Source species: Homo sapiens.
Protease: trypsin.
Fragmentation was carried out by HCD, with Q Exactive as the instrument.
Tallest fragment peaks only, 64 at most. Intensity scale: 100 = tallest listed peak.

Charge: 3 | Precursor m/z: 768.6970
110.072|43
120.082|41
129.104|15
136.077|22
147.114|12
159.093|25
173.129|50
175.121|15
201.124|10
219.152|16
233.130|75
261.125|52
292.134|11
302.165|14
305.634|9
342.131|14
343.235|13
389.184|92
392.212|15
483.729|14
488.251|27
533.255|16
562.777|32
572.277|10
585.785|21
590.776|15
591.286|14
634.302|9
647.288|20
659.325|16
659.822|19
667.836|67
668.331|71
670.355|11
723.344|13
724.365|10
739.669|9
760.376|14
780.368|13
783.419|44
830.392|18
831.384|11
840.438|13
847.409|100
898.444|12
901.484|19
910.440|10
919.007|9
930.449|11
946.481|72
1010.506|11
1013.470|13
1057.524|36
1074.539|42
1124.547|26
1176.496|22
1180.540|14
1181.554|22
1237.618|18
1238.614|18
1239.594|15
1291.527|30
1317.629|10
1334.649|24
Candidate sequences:
* H(cam)MFHVAWVDPEDPYKGYR [15%]
* HMFH(cam)VAWVDPEDPYKGYR [15%]
* none of these [70%]
Observed mass: 2303.069 Da
Assignments under the best match: 110.072 is imm. H; 120.082 is imm. F; 136.077 is imm. Y; 159.093 is imm. W; 175.121 is y1; 305.634 is b4²⁺; 342.131 is DPE internal; 392.212 is y6²⁺; 483.729 is b7²⁺; 533.255 is b8²⁺; 562.777 is y9²⁺; 590.776 is b9²⁺; 780.368 is b6; 783.419 is y6; 898.444 is y7; 1124.547 is y9; 1180.540 is b9